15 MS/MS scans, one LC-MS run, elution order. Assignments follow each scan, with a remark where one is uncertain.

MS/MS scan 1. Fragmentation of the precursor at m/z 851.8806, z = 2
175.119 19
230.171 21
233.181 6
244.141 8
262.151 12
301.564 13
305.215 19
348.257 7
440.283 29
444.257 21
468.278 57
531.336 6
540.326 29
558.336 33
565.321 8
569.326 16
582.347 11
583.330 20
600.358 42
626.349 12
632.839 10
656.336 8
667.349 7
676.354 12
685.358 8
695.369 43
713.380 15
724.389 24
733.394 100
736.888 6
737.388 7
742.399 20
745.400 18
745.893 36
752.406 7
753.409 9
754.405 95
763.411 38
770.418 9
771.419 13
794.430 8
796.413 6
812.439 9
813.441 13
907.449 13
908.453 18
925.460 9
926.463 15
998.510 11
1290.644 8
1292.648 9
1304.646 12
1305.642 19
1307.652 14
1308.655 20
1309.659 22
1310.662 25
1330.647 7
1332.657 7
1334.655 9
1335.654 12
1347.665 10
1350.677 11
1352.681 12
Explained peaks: 175.12 y1, 262.15 y2, 531.34 y4, 468.28 b1, 569.33 b2, 626.35 b3, 244.14 y2-H2O, 600.36 y5-H3PO4, 812.44 y7-H3PO4, 695.37 b4-H3PO4, 907.45 b6-H3PO4, 440.28 a1, 305.22 cleaved tag
Putative IDs:
1) [TMTpro]-YTGS[Phospho]PDS[Phospho]LRSR: 80%
2) [TMTpro]-YTGS[Phospho]PDSLRS[Phospho]R: 15%
Positional isomers that this scan does not fully resolve.

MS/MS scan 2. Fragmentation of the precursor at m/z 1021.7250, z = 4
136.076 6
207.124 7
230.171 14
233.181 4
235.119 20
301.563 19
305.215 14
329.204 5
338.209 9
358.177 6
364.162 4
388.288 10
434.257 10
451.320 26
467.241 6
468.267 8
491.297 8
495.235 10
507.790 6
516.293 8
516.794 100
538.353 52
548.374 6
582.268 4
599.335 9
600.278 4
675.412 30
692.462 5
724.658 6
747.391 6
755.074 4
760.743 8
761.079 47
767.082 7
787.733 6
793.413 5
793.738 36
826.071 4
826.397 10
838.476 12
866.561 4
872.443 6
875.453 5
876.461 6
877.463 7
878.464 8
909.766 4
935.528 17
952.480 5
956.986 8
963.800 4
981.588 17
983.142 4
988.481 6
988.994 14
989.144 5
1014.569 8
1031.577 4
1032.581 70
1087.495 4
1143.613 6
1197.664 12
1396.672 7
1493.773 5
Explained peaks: 451.32 y1, 538.35 y2, 675.41 y3, 338.21 y3²⁺, 838.48 y4, 935.53 y5, 468.27 y5²⁺, 1032.58 y6, 516.79 y6²⁺, 434.26 b1, 866.56 b2, 981.59 b3, 491.30 b3²⁺, 1197.66 b5, 599.34 b5²⁺, 329.20 y3-H2O²⁺, 1014.57 y6-H2O, 507.79 y6-H2O²⁺, 1143.61 y7-H2O, 207.12 internal PH-CO, 235.12 internal PH, 358.18 internal PPY, 364.16 internal PHE, 495.24 internal PPYH, 582.27 internal PPYHS, 136.08 Y immonium, 305.22 cleaved tag
Putative IDs:
1) [TMTpro]-EK[TMTpro]DTDSTGS[Phospho]PDRDGM[Oxidation]QPS[Phospho]PHEPPYHSK[TMTpro]: 40%
2) [TMTpro]-EK[TMTpro]DTDS[Phospho]TGSPDRDGM[Oxidation]QPS[Phospho]PHEPPYHSK[TMTpro]: 15%
3) [TMTpro]-EK[TMTpro]DTDS[Phospho]TGS[Phospho]PDRDGM[Oxidation]QPSPHEPPYHSK[TMTpro]: 10%
4) [TMTpro]-EK[TMTpro]DTDST[Phospho]GSPDRDGM[Oxidation]QPS[Phospho]PHEPPYHSK[TMTpro]: 10%
Positional isomers that this scan does not fully resolve.

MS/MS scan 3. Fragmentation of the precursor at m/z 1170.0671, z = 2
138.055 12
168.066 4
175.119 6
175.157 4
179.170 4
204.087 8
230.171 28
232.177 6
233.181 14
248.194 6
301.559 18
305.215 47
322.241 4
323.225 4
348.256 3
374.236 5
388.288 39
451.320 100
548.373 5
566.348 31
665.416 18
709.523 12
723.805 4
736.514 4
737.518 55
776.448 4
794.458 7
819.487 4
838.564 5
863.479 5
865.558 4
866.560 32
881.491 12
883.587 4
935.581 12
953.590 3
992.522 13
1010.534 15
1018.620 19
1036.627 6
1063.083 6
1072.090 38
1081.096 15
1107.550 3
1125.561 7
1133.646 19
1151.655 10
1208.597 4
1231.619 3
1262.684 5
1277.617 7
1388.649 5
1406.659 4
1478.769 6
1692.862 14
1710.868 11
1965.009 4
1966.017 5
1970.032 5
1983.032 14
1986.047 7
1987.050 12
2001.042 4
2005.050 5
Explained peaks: 451.32 y1, 566.35 y2, 665.42 y3, 794.46 y4, 881.49 y5, 1010.53 y6, 1125.56 y7, 737.52 b1, 866.56 b2, 776.45 y4-H2O, 863.48 y5-H2O, 992.52 y6-H2O, 1107.55 y7-H2O, 1208.60 y8-H3PO4, 935.58 b3-H3PO4, 1231.62 b5-H3PO4, 709.52 a1, 838.56 a2, 305.22 cleaved tag
Putative IDs:
1) [TMTpro]-K[TMTpro]ES[Phospho]T[Phospho]DESEVDK[TMTpro]: 75%
2) [TMTpro]-K[TMTpro]ES[Phospho]TDES[Phospho]EVDK[TMTpro]: 20%
Positional isomers that this scan does not fully resolve.

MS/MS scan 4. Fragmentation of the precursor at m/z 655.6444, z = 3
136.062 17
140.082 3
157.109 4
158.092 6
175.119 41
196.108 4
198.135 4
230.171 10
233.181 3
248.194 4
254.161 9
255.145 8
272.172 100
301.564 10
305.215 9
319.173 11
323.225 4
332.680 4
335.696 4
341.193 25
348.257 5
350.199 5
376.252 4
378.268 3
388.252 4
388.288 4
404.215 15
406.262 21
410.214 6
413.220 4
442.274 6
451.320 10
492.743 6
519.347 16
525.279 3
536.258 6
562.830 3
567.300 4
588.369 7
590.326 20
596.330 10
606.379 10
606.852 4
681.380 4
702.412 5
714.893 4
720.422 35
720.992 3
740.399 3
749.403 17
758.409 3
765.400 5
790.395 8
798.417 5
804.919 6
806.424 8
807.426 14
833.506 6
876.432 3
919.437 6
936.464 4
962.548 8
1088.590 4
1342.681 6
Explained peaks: 175.12 y1, 272.17 y2, 406.26 b1, 519.35 b2, 606.38 b3, 720.42 b4, 833.51 b5, 962.55 b6, 157.11 y1-H2O, 158.09 y1-NH3, 254.16 y2-H2O, 255.15 y2-NH3, 341.19 y3-H3PO4, 681.38 y6-H3PO4, 588.37 b3-H2O, 702.41 b4-H2O, 1088.59 b8-H3PO4, 714.89 b11-H3PO4²⁺, 378.27 a1, 305.22 cleaved tag
Putative IDs:
1) [TMTpro]-TISNLEGS[Phospho]PSRS[Phospho]PR: 90%
2) [TMTpro]-TISNLEGS[Phospho]PS[Phospho]RSPR: 5%
Positional isomers that this scan does not fully resolve.
Modifications: a TMTpro tag on the N-terminus, phosphorylation on S8 and phosphorylation on S12
Share of listed intensity explained: 53%
Order not shown by the fragments: G7-S12

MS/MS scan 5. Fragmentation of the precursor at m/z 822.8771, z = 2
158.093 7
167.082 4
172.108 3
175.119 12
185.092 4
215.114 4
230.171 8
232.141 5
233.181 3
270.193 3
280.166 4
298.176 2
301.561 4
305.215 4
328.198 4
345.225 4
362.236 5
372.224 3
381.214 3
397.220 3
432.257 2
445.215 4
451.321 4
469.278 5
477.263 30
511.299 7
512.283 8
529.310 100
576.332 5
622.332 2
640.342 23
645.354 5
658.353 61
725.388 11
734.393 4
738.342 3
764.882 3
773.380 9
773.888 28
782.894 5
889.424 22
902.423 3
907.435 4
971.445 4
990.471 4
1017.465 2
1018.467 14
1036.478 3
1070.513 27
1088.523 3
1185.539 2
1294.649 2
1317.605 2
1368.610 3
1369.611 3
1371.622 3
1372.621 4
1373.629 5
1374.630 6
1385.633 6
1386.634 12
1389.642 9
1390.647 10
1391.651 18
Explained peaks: 175.12 y1, 232.14 y2, 345.23 y3, 432.26 y4, 529.31 y5, 658.35 y6, 773.38 y7, 902.42 y8, 362.24 b1, 477.26 b2, 576.33 b3, 158.09 y1-NH3, 215.11 y2-NH3, 328.20 y3-NH3, 511.30 y5-H2O, 512.28 y5-NH3, 640.34 y6-H2O, 971.45 y9-H3PO4, 1070.51 y10-H3PO4, 1185.54 y11-H3PO4, 645.35 b4-H3PO4, 889.42 b6-H3PO4, 1018.47 b7-H3PO4, 773.89 parent-H3PO4²⁺, 167.08 internal PS-H2O, 185.09 internal PS, 280.17 internal PSL-H2O, 298.18 internal PSL, 305.22 cleaved tag
Putative IDs:
1) [TMTpro]-GDVS[Phospho]EDEPSLGR: 99%
Modifications: a TMTpro tag on the N-terminus and phosphorylation on S4
Share of listed intensity explained: 71%
Order not shown by the fragments: none

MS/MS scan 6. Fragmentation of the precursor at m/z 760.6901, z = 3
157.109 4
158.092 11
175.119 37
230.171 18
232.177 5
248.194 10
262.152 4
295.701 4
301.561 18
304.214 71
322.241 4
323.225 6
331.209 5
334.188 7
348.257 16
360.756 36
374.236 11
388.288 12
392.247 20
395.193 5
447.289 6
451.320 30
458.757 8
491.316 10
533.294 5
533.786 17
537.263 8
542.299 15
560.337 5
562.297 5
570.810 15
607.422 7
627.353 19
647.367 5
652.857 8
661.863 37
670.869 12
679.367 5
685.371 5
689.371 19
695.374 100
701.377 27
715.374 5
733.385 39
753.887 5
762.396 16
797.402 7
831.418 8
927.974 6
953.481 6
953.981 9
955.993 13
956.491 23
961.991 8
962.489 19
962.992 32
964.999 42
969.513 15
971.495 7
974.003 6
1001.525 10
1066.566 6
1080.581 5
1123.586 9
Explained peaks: 175.12 y1, 262.15 y2, 537.26 y5, 733.39 y7, 542.30 y10²⁺, 570.81 y11²⁺, 627.35 y12²⁺, 392.25 b1, 491.32 b2, 157.11 y1-H2O, 158.09 y1-NH3, 715.37 y7-H2O, 969.51 y9-NH3, 1066.57 y10-NH3, 533.29 y10-H2O²⁺, 533.79 y10-NH3²⁺, 1123.59 y11-NH3, 562.30 y11-NH3²⁺, 661.86 y13-H3PO4²⁺, 560.34 b3-H3PO4, 647.37 b4-H3PO4, 762.40 b5-H3PO4
Putative IDs:
1) [TMTpro]-SVS[Phospho]SDS[Phospho]LGPPRPVSTSSR: 75%
2) [TMTpro]-SVSS[Phospho]DS[Phospho]LGPPRPVSTSSR: 20%
Positional isomers that this scan does not fully resolve.

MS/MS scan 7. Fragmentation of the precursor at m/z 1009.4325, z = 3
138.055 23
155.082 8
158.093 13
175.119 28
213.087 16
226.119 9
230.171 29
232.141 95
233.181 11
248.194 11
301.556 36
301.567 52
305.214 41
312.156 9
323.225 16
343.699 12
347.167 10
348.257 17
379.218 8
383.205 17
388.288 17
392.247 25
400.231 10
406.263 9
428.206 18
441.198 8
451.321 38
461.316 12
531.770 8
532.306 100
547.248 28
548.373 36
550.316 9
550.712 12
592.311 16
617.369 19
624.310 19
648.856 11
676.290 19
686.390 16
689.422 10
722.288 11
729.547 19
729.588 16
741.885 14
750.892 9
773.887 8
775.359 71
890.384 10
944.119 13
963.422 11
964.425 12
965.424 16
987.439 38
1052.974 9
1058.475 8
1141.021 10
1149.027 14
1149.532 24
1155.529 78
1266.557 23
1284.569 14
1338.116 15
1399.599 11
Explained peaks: 175.12 y1, 232.14 y2, 347.17 y3, 547.25 y5, 676.29 y6, 775.36 y7, 890.38 y8, 987.44 y9, 1058.48 y10, 1155.53 y11, 1284.57 y12, 1399.60 y13, 461.32 b1, 550.71 b6²⁺, 722.29 b10²⁺, 158.09 y1-NH3, 1266.56 y12-H2O, 617.37 b3-H3PO4, 428.21 b5-H3PO4²⁺, 312.16 internal PDV, 441.20 internal PDVE, 305.21 cleaved tag
Putative IDs:
1) [TMTpro]-RSS[Phospho]S[Phospho]AM[Oxidation]ASANLADEPAPDVEAEDGR: 60%
2) [TMTpro]-RS[Phospho]SS[Phospho]AM[Oxidation]ASANLADEPAPDVEAEDGR: 35%
Positional isomers that this scan does not fully resolve.

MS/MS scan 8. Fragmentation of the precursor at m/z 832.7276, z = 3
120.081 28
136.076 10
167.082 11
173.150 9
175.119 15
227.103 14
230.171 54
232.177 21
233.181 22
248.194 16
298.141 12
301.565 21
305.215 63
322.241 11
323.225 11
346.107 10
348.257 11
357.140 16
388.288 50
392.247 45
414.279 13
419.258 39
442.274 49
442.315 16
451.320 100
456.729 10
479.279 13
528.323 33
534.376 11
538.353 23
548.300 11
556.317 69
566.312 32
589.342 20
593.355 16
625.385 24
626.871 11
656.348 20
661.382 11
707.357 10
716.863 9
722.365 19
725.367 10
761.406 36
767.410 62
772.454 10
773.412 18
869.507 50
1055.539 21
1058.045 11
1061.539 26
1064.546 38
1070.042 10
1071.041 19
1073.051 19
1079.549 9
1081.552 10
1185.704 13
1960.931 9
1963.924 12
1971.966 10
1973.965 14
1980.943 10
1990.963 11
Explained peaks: 451.32 y1, 538.35 y2, 625.39 y3, 772.45 y4, 869.51 y5, 626.87 y8²⁺, 392.25 b1, 479.28 b2, 566.31 b3, 661.38 y9-H3PO4²⁺, 548.30 b3-H2O, 722.37 b5-H3PO4, 120.08 F immonium, 305.22 cleaved tag
Putative IDs:
1) [TMTpro]-SSSS[Phospho]SQES[Phospho]LNRPFSSK[TMTpro]: 50%
2) [TMTpro]-SSSSS[Phospho]QES[Phospho]LNRPFSSK[TMTpro]: 45%
Positional isomers that this scan does not fully resolve.

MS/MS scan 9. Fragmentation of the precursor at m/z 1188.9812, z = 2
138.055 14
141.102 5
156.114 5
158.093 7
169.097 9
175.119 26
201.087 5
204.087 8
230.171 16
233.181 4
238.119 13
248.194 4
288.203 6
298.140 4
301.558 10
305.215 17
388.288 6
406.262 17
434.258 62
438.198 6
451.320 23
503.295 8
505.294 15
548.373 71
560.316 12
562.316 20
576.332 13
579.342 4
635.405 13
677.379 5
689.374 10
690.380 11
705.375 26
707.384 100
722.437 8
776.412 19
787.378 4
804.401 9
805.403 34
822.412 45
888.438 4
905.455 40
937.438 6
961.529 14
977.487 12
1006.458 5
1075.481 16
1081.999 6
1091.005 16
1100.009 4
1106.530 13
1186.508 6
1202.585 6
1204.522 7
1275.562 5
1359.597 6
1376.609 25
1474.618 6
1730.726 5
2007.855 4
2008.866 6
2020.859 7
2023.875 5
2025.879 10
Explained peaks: 175.12 y1, 288.20 y2, 503.30 y4, 560.32 y5, 707.38 y6, 822.41 y7, 937.44 y8, 434.26 b1, 562.32 b2, 690.38 b3, 805.40 b4, 977.49 b6, 1106.53 b7, 158.09 y1-NH3, 689.37 y6-H2O, 804.40 y7-H2O, 1006.46 y9-H3PO4, 888.44 b5-H2O, 406.26 a1, 201.09 internal AE, 305.22 cleaved tag
Putative IDs:
1) [TMTpro]-EQQDTAES[Phospho]S[Phospho]DDFGSQLR: 98%
Modifications: a TMTpro tag on the N-terminus, phosphorylation on S8 and phosphorylation on S9
Share of listed intensity explained: 46%
Order not shown by the fragments: T5-A6, S14-Q15

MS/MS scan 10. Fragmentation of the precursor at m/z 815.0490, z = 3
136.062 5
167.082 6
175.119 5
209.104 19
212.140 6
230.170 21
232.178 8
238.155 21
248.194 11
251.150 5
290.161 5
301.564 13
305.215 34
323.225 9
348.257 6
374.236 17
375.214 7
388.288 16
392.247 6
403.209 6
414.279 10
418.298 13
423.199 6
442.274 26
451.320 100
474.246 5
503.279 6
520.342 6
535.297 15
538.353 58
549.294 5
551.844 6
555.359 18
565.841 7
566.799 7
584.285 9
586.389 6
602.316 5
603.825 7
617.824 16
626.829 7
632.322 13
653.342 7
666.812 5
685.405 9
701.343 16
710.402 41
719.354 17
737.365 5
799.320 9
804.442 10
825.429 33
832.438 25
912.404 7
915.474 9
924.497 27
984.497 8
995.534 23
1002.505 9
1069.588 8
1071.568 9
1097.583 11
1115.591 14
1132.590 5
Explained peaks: 451.32 y1, 538.35 y2, 710.40 y4, 825.43 y5, 924.50 y6, 995.53 y7, 1132.59 y8, 566.80 y8²⁺, 520.34 y2-H2O, 503.28 b2-H3PO4, 632.32 b3-H3PO4, 719.35 b4-H3PO4, 799.32 b4-H2O, 832.44 b5-H3PO4, 912.40 b5-H2O, 209.10 internal HA, 251.15 internal LH, 423.20 internal HAVD, 305.22 cleaved tag
Putative IDs:
1) [TMTpro]-S[Phospho]EESLTS[Phospho]LHAVDGDSK[TMTpro]: 60%
2) [TMTpro]-S[Phospho]EESLT[Phospho]SLHAVDGDSK[TMTpro]: 30%
Positional isomers that this scan does not fully resolve.

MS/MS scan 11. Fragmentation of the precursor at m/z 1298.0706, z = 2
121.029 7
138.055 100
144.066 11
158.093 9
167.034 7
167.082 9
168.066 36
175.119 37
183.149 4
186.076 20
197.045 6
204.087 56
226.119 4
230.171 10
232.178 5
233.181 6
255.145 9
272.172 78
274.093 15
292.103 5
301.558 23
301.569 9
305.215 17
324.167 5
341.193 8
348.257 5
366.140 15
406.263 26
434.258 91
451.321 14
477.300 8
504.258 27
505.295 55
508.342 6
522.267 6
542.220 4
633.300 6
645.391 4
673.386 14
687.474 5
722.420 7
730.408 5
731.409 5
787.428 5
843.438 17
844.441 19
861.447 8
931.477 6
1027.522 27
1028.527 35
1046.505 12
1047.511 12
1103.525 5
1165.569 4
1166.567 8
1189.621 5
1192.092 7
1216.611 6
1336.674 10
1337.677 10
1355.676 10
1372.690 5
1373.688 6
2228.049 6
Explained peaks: 175.12 y1, 272.17 y2, 434.26 b1, 505.30 b2, 673.39 b4, 730.41 b5, 787.43 b6, 931.48 b8, 1046.51 b9, 1103.53 b10, 1216.61 b11, 158.09 y1-NH3, 255.15 y2-NH3, 341.19 y3-H3PO4, 504.26 y4-H3PO4, 633.30 y5-H3PO4, 843.44 y7-H3PO4, 1027.52 y9-H3PO4, 406.26 a1, 477.30 a2, 645.39 a4, 226.12 internal PAG, 305.22 cleaved tag, 1028.53 y9-H3PO4+i, 1047.51 b9+i
Putative IDs:
1) [TMTpro]-EAPAGGSGDGLSS[Phospho]PSPLEYS[Phospho]PR: 80%
2) [TMTpro]-EAPAGGSGDGLS[Phospho]SPSPLEYS[Phospho]PR: 10%
Positional isomers that this scan does not fully resolve.

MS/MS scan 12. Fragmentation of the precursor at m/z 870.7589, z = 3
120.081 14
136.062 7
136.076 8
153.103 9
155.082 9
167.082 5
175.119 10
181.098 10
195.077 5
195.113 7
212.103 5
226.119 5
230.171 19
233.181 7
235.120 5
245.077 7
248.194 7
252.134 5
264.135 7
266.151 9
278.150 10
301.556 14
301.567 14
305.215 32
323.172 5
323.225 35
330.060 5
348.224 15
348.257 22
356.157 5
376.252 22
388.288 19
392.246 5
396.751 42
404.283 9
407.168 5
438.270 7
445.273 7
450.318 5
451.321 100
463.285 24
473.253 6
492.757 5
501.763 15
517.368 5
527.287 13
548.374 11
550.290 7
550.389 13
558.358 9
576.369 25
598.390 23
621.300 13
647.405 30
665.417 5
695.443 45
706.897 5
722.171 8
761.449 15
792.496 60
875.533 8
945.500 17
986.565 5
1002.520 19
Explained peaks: 451.32 y1, 598.39 y2, 695.44 y3, 348.22 y3²⁺, 792.50 y4, 396.75 y4²⁺, 376.25 b1, 463.29 b2, 576.37 b3, 647.41 b4, 761.45 b5, 875.53 y5-H3PO4, 438.27 y5-H3PO4²⁺, 706.90 y11-H3PO4²⁺, 445.27 b2-H2O, 558.36 b3-H2O, 945.50 b7-H3PO4, 1002.52 b8-H3PO4, 348.26 a1, 548.37 a3, 155.08 internal GP, 195.11 internal PP, 226.12 internal PAG, 252.13 internal GPP, 266.15 internal PPA, 323.17 internal GPPA, 120.08 F immonium, 305.22 cleaved tag
Putative IDs:
1) [TMTpro]-ASIANS[Phospho]DGPPAGSQT[Phospho]PPFK[TMTpro]: 90%
2) [TMTpro]-ASIANS[Phospho]DGPPAGS[Phospho]QTPPFK[TMTpro]: 5%
Positional isomers that this scan does not fully resolve.
Modifications: a TMTpro tag on the N-terminus, phosphorylation on S6, phosphorylation on T15 and a TMTpro tag on K19
Share of listed intensity explained: 64%
Order not shown by the fragments: S6-T15

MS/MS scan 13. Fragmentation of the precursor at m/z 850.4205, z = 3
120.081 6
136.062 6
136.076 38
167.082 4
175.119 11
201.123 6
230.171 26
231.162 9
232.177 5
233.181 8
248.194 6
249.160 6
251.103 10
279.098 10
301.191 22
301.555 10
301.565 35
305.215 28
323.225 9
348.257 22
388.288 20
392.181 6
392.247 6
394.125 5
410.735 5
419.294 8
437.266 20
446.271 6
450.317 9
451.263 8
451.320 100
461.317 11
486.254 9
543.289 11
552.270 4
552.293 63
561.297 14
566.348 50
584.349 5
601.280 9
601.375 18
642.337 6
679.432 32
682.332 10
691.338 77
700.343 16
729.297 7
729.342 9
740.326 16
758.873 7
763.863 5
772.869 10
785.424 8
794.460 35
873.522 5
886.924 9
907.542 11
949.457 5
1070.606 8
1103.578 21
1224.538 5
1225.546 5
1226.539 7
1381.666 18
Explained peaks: 451.32 y1, 566.35 y2, 679.43 y3, 794.46 y4, 907.54 y5, 1070.61 y6, 461.32 b1, 231.16 b1²⁺, 601.28 b9²⁺, 740.33 b11²⁺, 601.38 b3-H3PO4, 301.19 b3-H3PO4²⁺, 451.26 b7-H3PO4²⁺, 1103.58 b9-H3PO4, 552.29 b9-H3PO4²⁺, 1381.67 b11-H3PO4, 691.34 b11-H3PO4²⁺, 772.87 b12-H3PO4²⁺, 886.92 b14-H3PO4²⁺, 251.10 internal DY-CO, 279.10 internal DY, 392.18 internal DYL, 394.13 internal DYD, 136.08 Y immonium, 305.22 cleaved tag
Putative IDs:
1) [TMTpro]-RAS[Phospho]GSGVSDYDYLDLDK[TMTpro]: 85%
2) [TMTpro]-RASGSGVS[Phospho]DYDYLDLDK[TMTpro]: 10%
Positional isomers that this scan does not fully resolve.
Modifications: a TMTpro tag on the N-terminus, phosphorylation on S3 and a TMTpro tag on K17
Share of listed intensity explained: 63%
Order not shown by the fragments: A2-D9, Y10-D11

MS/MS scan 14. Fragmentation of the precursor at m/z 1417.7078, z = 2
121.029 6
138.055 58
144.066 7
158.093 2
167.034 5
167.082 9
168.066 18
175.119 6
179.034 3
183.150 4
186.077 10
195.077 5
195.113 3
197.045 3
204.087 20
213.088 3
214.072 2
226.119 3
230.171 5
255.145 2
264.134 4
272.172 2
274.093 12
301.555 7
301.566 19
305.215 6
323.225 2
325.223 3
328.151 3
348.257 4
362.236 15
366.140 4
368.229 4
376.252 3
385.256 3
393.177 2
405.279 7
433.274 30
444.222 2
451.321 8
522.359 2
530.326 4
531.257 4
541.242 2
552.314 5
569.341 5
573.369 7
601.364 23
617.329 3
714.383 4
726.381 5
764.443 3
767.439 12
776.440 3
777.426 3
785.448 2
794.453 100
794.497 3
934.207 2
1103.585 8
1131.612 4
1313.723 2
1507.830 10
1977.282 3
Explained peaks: 175.12 y1, 385.26 y3, 569.34 y5, 794.45 y7, 1103.59 y10, 1313.72 y12, 1507.83 y14, 362.24 b1, 433.27 b2, 530.33 b3, 601.36 b4, 785.45 b6, 158.09 y1-NH3, 368.23 y3-NH3, 552.31 y5-NH3, 776.44 y7-H2O, 777.43 y7-NH3, 767.44 b6-H2O, 405.28 a2, 573.37 a4, 195.11 internal PP, 213.09 internal PD, 226.12 internal PQ, 617.33 internal PPLPPD, 305.22 cleaved tag
Putative IDs:
1) [TMTpro]-GAPAPSPPT[Phospho]S[Phospho]PPPLPPDPQPSPLR: 55%
2) [TMTpro]-GAPAPS[Phospho]PPTS[Phospho]PPPLPPDPQPSPLR: 30%
Positional isomers that this scan does not fully resolve.

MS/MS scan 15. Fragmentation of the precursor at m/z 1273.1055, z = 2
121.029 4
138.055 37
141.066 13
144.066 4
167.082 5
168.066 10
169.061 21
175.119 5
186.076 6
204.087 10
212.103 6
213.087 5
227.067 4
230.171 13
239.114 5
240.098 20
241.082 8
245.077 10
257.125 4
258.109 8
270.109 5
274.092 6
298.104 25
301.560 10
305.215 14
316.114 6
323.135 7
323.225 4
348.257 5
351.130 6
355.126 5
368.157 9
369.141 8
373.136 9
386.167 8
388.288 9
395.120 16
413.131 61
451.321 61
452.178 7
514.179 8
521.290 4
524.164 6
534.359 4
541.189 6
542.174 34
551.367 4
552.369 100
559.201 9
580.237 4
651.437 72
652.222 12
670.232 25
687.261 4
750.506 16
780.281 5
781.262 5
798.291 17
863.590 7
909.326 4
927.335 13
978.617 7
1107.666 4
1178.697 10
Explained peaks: 451.32 y1, 552.37 y2, 651.44 y3, 750.51 y4, 863.59 y5, 978.62 y6, 1107.67 y7, 1178.70 y8, 534.36 y2-H2O, 169.06 b2-H3PO4, 298.10 b3-H3PO4, 413.13 b4-H3PO4, 542.17 b5-H3PO4, 670.23 b6-H3PO4, 798.29 b7-H3PO4, 927.34 b8-H3PO4, 227.07 internal ED-H2O, 240.10 internal EQ-H2O, 245.08 internal ED, 257.13 internal QQ, 258.11 internal EQ, 316.11 internal AED, 355.13 internal DEQ-H2O, 368.16 internal EQQ-H2O, 373.14 internal DEQ, 386.17 internal EQQ, 305.22 cleaved tag
Putative IDs:
1) [Acetyl]-S[Phospho]GEDEQQEQTIAEDLVVTK[TMTpro]: 99%
Modifications: acetylation on the N-terminus, phosphorylation on S1 and a TMTpro tag on K19
Share of listed intensity explained: 67%
Order not shown by the fragments: S1-I11

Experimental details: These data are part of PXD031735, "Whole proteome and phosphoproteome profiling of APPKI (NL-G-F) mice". Sampled organism(s): Mus musculus. Brain proteome and phosphoproteome of APP knock-in (NL-G-F) mice were profiled with TMT labelling and compared with wild type controls to understand molecular changes in amyloid pathology. Experimental condition: material: brain. The protease here was trypsin. Spectra were acquired by HCD fragmentation; the instrument was Q Exactive HF.